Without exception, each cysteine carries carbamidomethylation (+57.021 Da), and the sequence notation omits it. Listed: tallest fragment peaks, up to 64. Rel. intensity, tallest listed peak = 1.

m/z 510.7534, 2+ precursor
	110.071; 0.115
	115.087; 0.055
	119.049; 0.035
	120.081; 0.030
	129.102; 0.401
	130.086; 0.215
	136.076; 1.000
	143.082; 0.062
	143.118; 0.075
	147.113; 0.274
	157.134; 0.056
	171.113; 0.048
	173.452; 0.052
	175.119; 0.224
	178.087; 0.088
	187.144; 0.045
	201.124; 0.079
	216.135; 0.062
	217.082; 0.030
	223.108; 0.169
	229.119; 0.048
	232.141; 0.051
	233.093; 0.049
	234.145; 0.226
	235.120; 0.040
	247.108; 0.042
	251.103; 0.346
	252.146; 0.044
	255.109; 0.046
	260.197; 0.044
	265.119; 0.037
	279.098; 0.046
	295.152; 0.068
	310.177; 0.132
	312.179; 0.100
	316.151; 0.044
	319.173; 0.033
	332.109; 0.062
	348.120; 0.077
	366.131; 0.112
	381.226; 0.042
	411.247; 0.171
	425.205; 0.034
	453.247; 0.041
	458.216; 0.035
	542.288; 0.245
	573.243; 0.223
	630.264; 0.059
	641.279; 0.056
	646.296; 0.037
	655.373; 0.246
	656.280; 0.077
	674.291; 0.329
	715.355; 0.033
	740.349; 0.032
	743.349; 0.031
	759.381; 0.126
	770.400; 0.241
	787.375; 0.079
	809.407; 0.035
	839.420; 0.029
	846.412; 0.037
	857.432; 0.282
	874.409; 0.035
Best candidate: YSDLMVHR - 0.90
Intensity explained: 50%
Bond coverage: 7 of 7
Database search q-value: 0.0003
Source protein: Ribonuclease R (rnr, D5RAL6)
Residues the ladder does not order: none
Assignments: 175.119 (y1 +R), 312.179 (y2 +H), 411.247 (y3 +V), 542.288 (y4 +M), 655.373 (y5 +L), 770.400 (y6 +D), 857.432 (y7 +S), 251.103 (b2 +YS), 366.131 (b3 +D), 295.152 (y2-NH3), 839.420 (y7-H2O), 233.093 (b2-H2O), 348.120 (b3-H2O), 223.108 (a2), 201.124 (internal DL-CO), 229.119 (internal DL), 316.151 (internal SDL), 110.071 (immonium H), 136.076 (immonium Y)

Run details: Sample species: Fusobacterium nucleatum subsp. nucleatum ATCC 23726. Sample conditions: strain: ATCC 23726; material: cells; genome: NZ_CP028109.1. Digestion: trypsin. Instrument and fragmentation method: Orbitrap Fusion, HCD.